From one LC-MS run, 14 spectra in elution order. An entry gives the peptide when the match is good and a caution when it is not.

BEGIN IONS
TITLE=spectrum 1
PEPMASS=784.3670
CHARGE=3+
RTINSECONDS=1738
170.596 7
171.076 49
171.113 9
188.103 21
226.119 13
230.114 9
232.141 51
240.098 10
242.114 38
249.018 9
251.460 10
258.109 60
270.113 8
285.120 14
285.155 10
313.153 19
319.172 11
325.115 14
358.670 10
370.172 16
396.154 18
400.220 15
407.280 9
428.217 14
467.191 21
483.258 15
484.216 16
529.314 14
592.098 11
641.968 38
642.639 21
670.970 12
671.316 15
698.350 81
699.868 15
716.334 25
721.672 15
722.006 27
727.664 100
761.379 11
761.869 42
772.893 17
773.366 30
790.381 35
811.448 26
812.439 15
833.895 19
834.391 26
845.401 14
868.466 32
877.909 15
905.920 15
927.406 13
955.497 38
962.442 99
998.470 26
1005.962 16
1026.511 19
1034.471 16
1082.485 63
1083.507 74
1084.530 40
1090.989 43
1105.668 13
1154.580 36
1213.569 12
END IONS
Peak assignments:
y2: 232.141
y7: 716.334
y7^2: 358.670
y8: 773.366
y11: 998.470
y16^2: 761.869
y17^2: 790.381
y18^2: 833.895
y20^2: 905.920
y21^2: 962.442
y22^2: 1005.962
y23^2: 1034.471
y24^2: 1090.989
y24^3: 727.664
b2: 171.113
b5: 428.217
y24-NH3^2: 1082.485
a5: 400.220
internal GPA: 226.119
internal P[Oxidation]GS-H2O: 240.098
internal SGP: 242.114
internal P[Oxidation]GS: 258.109
internal AGPS: 313.153
internal PSGQ: 370.172
y18^2 M+1: 834.391
Best match: GLP[Oxidation]GSP[Oxidation]GSSGPP[Oxidation]GKEGPAGPSGQDGR, probability 0.35 or something else, probability 0.65

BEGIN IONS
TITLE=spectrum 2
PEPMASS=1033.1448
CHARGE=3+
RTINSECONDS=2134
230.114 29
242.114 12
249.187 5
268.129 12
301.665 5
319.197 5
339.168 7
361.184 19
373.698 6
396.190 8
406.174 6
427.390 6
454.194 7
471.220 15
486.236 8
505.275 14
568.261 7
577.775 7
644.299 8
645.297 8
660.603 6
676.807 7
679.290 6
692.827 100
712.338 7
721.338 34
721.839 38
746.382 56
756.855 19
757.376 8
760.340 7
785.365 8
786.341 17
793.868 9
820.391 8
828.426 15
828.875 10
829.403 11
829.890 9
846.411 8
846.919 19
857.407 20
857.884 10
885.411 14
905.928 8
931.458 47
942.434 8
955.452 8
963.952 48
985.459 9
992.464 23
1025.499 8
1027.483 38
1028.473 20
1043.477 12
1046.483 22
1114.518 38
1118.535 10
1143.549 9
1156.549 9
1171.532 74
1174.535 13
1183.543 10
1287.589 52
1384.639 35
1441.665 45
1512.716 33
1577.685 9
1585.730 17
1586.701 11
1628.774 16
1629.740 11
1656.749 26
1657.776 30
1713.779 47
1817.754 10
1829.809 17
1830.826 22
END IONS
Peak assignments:
y3: 361.184
y7: 746.382
y7^2: 373.698
y9: 931.458
y10: 1046.483
y13: 1287.589
y13^2: 644.299
y14: 1384.639
y14^2: 692.827
y15: 1441.665
y15^2: 721.338
y16: 1512.716
y16^2: 756.855
y19: 1829.809
y20^2: 963.952
y21^2: 992.464
b12: 1114.518
b13: 1171.532
b17: 1585.730
b18: 1656.749
b18^2: 828.875
b19: 1713.779
b19^2: 857.407
b20^2: 905.928
y10-H2O: 1028.473
y15-H2O^2: 712.338
y20-NH3^2: 955.452
p-NH3^3: 1027.483
internal QT: 230.114
internal PGS: 242.114
internal GPP[Oxidation]: 268.129
internal PPGSD: 454.194
y15^2 M+1: 721.839
y19 M+1: 1830.826
Best match: GASGERGEVGP[Oxidation]TGPP[Oxidation]GFAGPPGSDGQTGARGER, probability 0.35 or something else, probability 0.65

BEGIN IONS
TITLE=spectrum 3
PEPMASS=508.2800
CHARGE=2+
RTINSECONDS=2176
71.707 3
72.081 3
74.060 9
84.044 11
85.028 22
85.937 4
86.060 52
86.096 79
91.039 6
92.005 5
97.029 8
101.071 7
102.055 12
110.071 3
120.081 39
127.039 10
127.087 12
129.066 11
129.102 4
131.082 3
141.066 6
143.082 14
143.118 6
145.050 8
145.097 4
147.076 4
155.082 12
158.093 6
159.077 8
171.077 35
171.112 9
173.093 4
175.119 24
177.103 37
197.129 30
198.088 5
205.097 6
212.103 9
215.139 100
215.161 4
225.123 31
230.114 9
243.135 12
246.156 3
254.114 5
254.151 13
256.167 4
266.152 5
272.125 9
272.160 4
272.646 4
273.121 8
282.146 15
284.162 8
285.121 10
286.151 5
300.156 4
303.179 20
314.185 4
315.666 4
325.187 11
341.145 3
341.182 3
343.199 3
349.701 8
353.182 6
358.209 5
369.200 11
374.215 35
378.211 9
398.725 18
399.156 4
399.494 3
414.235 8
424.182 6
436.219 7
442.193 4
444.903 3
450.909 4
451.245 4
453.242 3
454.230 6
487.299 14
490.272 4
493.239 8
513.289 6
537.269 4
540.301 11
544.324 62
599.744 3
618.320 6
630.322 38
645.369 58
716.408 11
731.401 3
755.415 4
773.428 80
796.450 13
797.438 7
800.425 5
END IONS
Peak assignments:
y1: 175.119
y2: 246.156
y3: 303.179
y4: 374.215
y5: 487.299
y6: 544.324
y7: 645.369
y8: 716.408
y9: 773.428
b2: 243.135
b3: 300.156
y1-NH3: 158.093
y3-NH3: 286.151
y7-H2O^2: 314.185
y8-H2O^2: 349.701
y9-H2O: 755.415
y9-H2O^2: 378.211
b2-H2O: 225.123
b3-H2O: 282.146
b4-H2O: 353.182
b5-H2O: 454.230
a1: 102.055
a2: 215.139
a3: 272.160
internal GA-CO: 101.071
internal GA: 129.066
internal TG-CO: 131.082
internal TG-H2O: 141.066
internal IG-CO: 143.118
internal AT-CO: 145.097
internal AT-H2O: 155.082
internal TG: 159.077
internal IG: 171.112
internal AT: 173.093
internal GAT-H2O: 212.103
internal GAT: 230.114
internal IGAT: 343.199
T immonium: 74.060
E-H2O immonium: 84.044
L/I immonium: 86.096
Best match: EIGATGLAGAR, probability 0.99

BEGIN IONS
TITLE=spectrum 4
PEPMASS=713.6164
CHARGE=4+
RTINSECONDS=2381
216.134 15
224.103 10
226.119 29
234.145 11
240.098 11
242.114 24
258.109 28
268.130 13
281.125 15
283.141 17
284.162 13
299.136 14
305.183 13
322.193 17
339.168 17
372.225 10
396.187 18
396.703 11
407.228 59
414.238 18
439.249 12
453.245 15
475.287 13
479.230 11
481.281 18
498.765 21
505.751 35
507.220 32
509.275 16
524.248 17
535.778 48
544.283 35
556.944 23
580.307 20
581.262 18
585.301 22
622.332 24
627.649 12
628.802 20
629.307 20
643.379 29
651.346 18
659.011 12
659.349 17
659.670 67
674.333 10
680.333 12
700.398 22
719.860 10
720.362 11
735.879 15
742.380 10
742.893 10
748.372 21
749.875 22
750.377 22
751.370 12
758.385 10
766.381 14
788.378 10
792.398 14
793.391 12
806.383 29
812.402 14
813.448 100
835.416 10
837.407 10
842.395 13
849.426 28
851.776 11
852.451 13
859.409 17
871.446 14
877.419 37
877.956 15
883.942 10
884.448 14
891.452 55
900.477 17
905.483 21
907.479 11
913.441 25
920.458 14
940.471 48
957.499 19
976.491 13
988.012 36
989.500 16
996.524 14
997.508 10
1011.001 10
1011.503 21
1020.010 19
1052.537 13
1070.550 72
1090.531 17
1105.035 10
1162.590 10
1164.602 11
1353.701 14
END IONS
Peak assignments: -
Best match: no peptide assigned

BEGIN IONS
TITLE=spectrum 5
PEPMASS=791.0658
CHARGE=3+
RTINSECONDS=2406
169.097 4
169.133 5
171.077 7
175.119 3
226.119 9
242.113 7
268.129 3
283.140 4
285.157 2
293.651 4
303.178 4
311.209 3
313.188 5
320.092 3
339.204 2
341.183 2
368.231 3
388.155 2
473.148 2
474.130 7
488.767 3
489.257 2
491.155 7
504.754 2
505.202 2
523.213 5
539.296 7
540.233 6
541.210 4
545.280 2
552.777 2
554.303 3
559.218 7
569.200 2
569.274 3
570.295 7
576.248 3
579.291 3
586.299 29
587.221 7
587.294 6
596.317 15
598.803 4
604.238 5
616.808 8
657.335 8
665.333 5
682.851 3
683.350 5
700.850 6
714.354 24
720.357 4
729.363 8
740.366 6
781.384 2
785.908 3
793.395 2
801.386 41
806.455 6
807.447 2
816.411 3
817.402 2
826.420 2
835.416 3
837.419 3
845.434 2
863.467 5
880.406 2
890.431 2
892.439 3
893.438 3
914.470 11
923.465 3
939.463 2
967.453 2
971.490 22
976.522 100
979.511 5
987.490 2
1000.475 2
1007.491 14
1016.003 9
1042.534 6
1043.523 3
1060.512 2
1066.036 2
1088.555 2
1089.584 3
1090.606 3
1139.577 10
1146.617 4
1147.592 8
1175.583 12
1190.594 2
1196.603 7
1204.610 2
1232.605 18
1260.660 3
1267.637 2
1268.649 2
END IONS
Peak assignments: -
Best match: unassigned

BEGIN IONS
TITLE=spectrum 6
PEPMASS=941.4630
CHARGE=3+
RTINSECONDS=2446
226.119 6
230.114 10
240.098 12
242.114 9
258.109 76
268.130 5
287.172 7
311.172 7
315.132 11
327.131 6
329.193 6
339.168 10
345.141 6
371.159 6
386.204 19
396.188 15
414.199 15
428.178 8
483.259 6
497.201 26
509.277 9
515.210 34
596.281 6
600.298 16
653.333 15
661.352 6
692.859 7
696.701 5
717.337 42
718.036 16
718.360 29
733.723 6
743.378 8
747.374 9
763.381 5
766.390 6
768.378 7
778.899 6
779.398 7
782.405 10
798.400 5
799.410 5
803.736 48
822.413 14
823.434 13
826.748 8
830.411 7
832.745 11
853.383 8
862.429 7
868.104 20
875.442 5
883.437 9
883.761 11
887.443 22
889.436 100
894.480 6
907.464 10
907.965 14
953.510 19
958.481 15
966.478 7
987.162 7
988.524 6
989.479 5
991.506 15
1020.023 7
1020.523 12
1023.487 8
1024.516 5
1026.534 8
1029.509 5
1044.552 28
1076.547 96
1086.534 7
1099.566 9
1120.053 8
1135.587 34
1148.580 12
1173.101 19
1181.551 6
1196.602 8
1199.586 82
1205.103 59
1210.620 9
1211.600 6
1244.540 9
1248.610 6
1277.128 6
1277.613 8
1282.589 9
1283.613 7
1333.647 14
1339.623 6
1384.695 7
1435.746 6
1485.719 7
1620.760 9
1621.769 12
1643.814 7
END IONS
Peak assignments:
y3: 329.193
y7: 717.337
y8: 830.411
y9: 887.443
y10: 958.481
y13: 1199.586
y13^2: 600.298
y15: 1384.695
y15^2: 692.859
y16^2: 743.378
y17^2: 778.899
y18: 1643.814
y18^2: 822.413
y20^2: 907.464
y22^2: 991.506
y23^2: 1020.023
y24^2: 1076.547
y25^2: 1120.053
y26^2: 1148.580
b21^2: 889.436
y10-CH4SO: 894.480
y13-CH4SO: 1135.587
y24-CH4SO^2: 1044.552
internal GPA: 226.119
internal ATG: 230.114
internal GSP[Oxidation]-H2O: 240.098
internal PGS: 242.114
internal GSP[Oxidation]: 258.109
internal P[Oxidation]GP: 268.130
internal TGK: 287.172
internal GSP[Oxidation]G: 315.132
internal P[Oxidation]GPA: 339.168
internal P[Oxidation]GPAG: 396.188
internal PGSAGL: 483.259
y17^2 M+1: 779.398
y20^2 M+1: 907.965
y23^2 M+1: 1020.523
Best match: GMP[Oxidation]GPAGSP[Oxidation]GPAGISATGKPGSAGLP[Oxidation]GAM[Oxidation]GPR, probability 0.30 or something else, probability 0.70

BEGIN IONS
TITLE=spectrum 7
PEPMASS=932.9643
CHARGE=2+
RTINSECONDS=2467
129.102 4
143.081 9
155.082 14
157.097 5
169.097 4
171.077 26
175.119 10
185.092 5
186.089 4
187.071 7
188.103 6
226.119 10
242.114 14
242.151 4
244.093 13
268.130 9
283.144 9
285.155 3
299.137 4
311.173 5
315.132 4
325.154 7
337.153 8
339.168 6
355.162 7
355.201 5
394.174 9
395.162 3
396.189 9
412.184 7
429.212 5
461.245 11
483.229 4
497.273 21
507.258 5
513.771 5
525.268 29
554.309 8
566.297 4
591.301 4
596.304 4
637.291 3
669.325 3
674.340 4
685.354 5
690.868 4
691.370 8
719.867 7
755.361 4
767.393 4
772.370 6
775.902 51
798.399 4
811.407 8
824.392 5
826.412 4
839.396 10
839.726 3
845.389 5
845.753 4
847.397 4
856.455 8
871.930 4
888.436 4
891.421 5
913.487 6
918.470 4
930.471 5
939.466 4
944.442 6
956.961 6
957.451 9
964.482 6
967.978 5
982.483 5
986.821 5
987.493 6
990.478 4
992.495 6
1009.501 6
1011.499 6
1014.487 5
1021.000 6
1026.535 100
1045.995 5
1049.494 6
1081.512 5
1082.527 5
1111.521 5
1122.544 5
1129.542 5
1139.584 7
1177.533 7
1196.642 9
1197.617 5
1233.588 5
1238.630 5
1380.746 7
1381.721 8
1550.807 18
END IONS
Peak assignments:
y1: 175.119
y15: 1381.721
b2: 187.071
b5: 412.184
b6: 483.229
b9: 767.393
b10: 824.392
b12: 992.495
b13: 1049.494
b13^2: 525.268
b20^2: 845.389
y8-NH3: 798.399
b5-H2O: 394.174
Best match: GEPGAAGARGAPGERGGPGSR selected as M+1, probability 0.45 or something else, probability 0.55

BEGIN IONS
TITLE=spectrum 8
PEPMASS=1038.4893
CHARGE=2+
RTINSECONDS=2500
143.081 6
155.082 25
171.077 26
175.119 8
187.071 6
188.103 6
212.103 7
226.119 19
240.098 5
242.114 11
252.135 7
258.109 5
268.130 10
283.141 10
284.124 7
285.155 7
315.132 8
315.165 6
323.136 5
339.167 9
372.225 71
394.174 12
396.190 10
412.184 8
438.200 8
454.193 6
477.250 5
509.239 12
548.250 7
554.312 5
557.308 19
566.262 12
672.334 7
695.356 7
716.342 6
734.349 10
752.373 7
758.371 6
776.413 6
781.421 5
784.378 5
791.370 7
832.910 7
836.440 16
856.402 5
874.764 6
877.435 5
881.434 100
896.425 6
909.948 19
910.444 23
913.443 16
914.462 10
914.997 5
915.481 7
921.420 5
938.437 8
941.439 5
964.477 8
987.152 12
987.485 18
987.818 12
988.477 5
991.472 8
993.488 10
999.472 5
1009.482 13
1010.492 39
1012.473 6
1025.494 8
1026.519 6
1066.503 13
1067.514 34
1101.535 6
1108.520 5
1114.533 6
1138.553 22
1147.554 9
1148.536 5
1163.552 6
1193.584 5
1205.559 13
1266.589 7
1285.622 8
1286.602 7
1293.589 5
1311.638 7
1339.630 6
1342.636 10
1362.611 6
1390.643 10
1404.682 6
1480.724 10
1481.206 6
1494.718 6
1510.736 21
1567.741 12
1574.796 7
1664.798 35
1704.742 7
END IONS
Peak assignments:
y4: 372.225
y6: 557.308
y7: 672.334
y10: 913.443
y11: 1010.492
y12: 1067.514
y13: 1138.553
y14: 1285.622
y15: 1342.636
y17: 1510.736
y18: 1567.741
y18^2: 784.378
y19: 1664.798
y19^2: 832.910
y20^2: 881.434
y21^2: 909.948
b2: 187.071
b3: 258.109
b4: 315.132
b5: 412.184
b6: 509.239
b7: 566.262
b9: 734.349
b10: 791.370
b11: 938.437
b12: 1009.482
b13: 1066.503
b14: 1163.552
b17: 1404.682
b20: 1704.742
y10-NH3: 896.425
b3-H2O: 240.098
b5-H2O: 394.174
b7-H2O: 548.250
b9-H2O: 716.342
b12-H2O: 991.472
a11: 910.444
internal P[Oxidation]G-CO: 143.081
internal GP: 155.082
internal P[Oxidation]G: 171.077
internal QP: 226.119
internal P[Oxidation]GA: 242.114
internal GPP: 252.135
internal GPP[Oxidation]: 268.130
internal GQP: 283.141
internal AGPP[Oxidation]: 339.167
internal PP[Oxidation]GAD: 454.193
internal PPGPAG: 477.250
Best match: GEAGPPGPAGFAGPP[Oxidation]GADGQPGAK, probability 0.70 or something else, probability 0.30

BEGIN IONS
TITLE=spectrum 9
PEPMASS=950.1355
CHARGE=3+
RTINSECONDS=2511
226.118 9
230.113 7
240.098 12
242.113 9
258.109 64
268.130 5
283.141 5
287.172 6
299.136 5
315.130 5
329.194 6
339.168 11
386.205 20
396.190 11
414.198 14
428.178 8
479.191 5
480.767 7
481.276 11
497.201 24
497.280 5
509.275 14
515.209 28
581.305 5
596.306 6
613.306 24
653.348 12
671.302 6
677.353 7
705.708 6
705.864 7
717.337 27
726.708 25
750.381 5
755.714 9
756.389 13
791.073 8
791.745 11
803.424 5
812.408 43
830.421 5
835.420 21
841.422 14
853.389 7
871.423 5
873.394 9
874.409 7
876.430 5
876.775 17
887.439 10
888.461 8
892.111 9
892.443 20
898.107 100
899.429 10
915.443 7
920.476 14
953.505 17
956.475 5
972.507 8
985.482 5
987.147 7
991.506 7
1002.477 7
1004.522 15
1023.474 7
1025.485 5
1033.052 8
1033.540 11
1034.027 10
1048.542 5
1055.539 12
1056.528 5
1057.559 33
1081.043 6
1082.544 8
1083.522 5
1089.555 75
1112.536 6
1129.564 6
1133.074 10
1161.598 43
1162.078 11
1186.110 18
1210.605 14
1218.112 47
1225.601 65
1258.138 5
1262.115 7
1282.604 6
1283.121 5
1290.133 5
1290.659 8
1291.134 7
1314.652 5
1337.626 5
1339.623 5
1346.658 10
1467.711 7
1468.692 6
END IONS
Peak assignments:
y3: 329.194
y7: 717.337
y8: 830.421
y9: 887.439
y13: 1225.601
y13^2: 613.306
y14^2: 677.353
y15^2: 705.864
y16^2: 756.389
y18^2: 835.420
y20^2: 920.476
y22^2: 1004.522
y24^2: 1089.555
y25^2: 1133.074
y27^2: 1218.112
y29^2: 1290.133
y30^2: 1346.658
y30^3: 898.107
b5: 414.198
b8: 671.302
b16: 1337.626
b19^2: 812.408
y13-CH4SO: 1161.598
y13-CH4SO^2: 581.305
y18-CH4SO^2: 803.424
y24-CH4SO^2: 1057.559
y24-NH3^2: 1081.043
y27-CH4SO^2: 1186.110
y29-CH4SO^2: 1258.138
y30-CH4SO^2: 1314.652
b5-H2O: 396.190
a5: 386.205
internal GPA: 226.118
internal ATG: 230.113
internal P[Oxidation]GS-H2O: 240.098
internal GPS: 242.113
internal P[Oxidation]GS: 258.109
internal P[Oxidation]GP: 268.130
internal GPAG: 283.141
internal TGK: 287.172
internal GPSG: 299.136
internal GSP[Oxidation]G: 315.130
internal P[Oxidation]GPA: 339.168
internal P[Oxidation]GSP[Oxidation]G: 428.178
internal P[Oxidation]GPAGL: 509.275
internal P[Oxidation]GSP[Oxidation]GS: 515.209
Best match: GVP[Oxidation]GSP[Oxidation]GSP[Oxidation]GPAGLSATGKPGPSGLP[Oxidation]GAM[Oxidation]GPR, probability 0.70 or something else, probability 0.30

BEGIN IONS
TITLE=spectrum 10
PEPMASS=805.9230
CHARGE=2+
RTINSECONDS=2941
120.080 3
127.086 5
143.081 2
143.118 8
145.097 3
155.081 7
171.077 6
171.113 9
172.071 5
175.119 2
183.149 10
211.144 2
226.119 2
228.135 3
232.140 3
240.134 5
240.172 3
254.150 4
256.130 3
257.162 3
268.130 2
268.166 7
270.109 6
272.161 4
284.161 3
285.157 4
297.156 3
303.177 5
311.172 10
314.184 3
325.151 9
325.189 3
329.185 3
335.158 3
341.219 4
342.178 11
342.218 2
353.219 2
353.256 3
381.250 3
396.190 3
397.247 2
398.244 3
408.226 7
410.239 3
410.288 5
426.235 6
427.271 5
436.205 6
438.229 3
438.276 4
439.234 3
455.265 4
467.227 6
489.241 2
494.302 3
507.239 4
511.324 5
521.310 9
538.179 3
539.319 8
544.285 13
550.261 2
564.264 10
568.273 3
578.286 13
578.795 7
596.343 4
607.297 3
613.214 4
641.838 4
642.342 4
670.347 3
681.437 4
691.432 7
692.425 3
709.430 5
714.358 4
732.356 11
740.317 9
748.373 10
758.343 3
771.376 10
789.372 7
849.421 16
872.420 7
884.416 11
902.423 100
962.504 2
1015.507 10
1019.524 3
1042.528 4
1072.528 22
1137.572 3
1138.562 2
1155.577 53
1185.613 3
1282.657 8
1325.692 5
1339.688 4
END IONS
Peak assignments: -
Best match: no confident match

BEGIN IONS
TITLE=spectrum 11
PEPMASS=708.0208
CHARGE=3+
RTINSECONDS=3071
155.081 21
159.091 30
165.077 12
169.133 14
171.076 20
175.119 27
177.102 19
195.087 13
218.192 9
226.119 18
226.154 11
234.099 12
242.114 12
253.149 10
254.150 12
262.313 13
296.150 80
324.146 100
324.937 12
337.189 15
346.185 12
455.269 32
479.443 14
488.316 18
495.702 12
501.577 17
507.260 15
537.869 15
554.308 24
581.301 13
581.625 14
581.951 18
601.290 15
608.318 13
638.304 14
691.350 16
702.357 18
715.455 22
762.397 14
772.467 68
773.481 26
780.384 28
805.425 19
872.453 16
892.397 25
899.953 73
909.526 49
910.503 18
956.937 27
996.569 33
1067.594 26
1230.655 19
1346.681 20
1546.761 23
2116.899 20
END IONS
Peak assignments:
y1: 175.119
y4: 488.316
y6: 715.455
y7: 772.467
y8: 909.526
y8^2: 455.269
y10: 1067.594
y11: 1230.655
y16^3: 581.301
y17^2: 899.953
b2: 324.146
b8: 892.397
a2: 296.150
p-NH3^3: 702.357
internal GP: 155.081
internal HG: 195.087
internal GPV: 254.150
W immonium: 159.091
Best match: HWGPVEADYSAHGNLVLTR, probability 0.90

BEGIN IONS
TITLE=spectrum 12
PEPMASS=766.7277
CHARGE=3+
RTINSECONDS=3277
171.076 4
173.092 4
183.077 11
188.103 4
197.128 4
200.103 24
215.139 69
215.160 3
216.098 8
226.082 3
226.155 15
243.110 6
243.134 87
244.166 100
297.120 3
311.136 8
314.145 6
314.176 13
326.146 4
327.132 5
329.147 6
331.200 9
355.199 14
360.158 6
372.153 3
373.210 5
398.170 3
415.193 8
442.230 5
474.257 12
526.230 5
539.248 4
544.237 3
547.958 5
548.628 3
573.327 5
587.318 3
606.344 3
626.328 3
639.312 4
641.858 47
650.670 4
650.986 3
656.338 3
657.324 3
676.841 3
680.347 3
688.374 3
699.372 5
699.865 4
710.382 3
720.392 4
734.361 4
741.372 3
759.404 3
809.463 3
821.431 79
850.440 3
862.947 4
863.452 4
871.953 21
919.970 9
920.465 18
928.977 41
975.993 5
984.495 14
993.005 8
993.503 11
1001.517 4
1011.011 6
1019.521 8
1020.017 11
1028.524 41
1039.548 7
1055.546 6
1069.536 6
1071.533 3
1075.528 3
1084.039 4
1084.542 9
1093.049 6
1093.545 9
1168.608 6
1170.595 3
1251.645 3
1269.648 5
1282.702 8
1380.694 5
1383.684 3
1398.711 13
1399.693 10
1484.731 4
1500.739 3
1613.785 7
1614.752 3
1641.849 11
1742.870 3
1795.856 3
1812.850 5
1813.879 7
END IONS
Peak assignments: -
Best match: not identified

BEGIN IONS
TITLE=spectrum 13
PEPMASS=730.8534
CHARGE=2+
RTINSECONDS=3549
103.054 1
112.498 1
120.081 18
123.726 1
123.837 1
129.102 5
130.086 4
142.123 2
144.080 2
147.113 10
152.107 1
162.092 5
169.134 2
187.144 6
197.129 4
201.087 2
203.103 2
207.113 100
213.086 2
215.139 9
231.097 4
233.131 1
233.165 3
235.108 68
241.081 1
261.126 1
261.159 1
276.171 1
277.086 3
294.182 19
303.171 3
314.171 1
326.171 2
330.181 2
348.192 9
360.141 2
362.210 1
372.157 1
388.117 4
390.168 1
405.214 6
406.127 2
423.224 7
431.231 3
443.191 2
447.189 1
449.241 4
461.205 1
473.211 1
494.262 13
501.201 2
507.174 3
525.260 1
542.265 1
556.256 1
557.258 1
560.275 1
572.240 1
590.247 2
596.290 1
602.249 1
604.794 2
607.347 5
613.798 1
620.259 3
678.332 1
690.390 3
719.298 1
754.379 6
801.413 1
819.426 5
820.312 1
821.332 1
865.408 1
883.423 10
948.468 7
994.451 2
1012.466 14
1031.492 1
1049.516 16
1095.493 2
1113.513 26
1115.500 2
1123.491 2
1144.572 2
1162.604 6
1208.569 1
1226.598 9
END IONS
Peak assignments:
y1: 147.113
y2: 294.182
y3: 423.224
y4: 494.262
y5: 607.347
y6: 754.379
y7: 883.423
y8: 1012.466
y9: 1113.513
y9^2: 557.258
y10: 1226.598
y10^2: 613.798
b2: 235.108
b3: 348.192
b4: 449.241
y1-H2O: 129.102
y1-NH3: 130.086
y2-H2O: 276.171
y3-H2O: 405.214
y7-CH4SO: 819.426
y7-H2O: 865.408
y8-CH4SO: 948.468
y8-H2O: 994.451
y9-CH4SO: 1049.516
y9-H2O: 1095.493
y9-CH4SO^2: 525.260
y10-CH4SO: 1162.604
y10-H2O^2: 604.794
y11-H2O^2: 678.332
b3-H2O: 330.181
b4-H2O: 431.231
b5-H2O: 560.275
a2: 207.113
internal LT-CO: 187.144
internal LT-H2O: 197.129
internal AE: 201.087
internal TE-CO: 203.103
internal TE-H2O: 213.086
internal LT: 215.139
internal TE: 231.097
internal M[Oxidation]I-CO: 233.131
internal FL-CO: 233.165
internal M[Oxidation]I: 261.126
internal FL: 261.159
internal EM[Oxidation]: 277.086
internal IAE: 314.171
internal TEE: 360.141
internal FLT: 362.210
internal EM[Oxidation]I-H2O: 372.157
internal EEM[Oxidation]-H2O: 388.117
internal EM[Oxidation]I: 390.168
internal EEM[Oxidation]: 406.127
internal EM[Oxidation]IA: 461.205
internal TEEM[Oxidation]: 507.174
F immonium: 120.081
Best match: SFLTEEM[Oxidation]IAEFK, probability 0.99

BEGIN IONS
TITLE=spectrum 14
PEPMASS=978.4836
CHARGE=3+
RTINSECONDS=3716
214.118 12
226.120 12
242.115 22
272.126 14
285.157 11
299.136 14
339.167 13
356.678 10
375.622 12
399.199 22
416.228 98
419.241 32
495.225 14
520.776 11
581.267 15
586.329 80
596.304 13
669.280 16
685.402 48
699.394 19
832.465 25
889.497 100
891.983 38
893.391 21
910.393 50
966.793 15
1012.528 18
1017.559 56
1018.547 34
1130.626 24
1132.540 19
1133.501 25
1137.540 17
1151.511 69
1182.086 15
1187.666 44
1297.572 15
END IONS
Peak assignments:
y4: 416.228
y6: 586.329
y7: 685.402
y8: 832.465
y9: 889.497
y10: 1017.559
y11: 1130.626
y12: 1187.666
y14^2: 699.394
y19^2: 891.983
y22^2: 1012.528
b3: 242.115
b4: 299.136
b8: 669.280
b11: 910.393
b14: 1151.511
y4-NH3: 399.199
y6-NH3^2: 285.157
b14-H2O: 1133.501
a3: 214.118
internal P[Oxidation]GT: 272.126
internal PP[Oxidation]GA: 339.167
Best match: GPSGESGPP[Oxidation]GAP[Oxidation]GAP[Oxidation]GTGGPLGLQGFVGLP[Oxidation]GAR, probability 0.35 or something else, probability 0.65

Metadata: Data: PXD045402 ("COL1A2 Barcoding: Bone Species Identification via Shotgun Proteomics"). The study develops a collagen (COL1A2) protein barcoding method that identifies the species of fragmentary bones by shotgun proteomics and sequence database searches. Bone samples from 30 vertebrate species, from mammals to fish, were analysed. The sample: material: bone; organism: Xiphias gladius (swordfish); extract: EDTA-decalcified, heat-gelatinized collagen, trypsin digest. The digestion used trypsin. MS instrument: Q Exactive | fragmentation: HCD.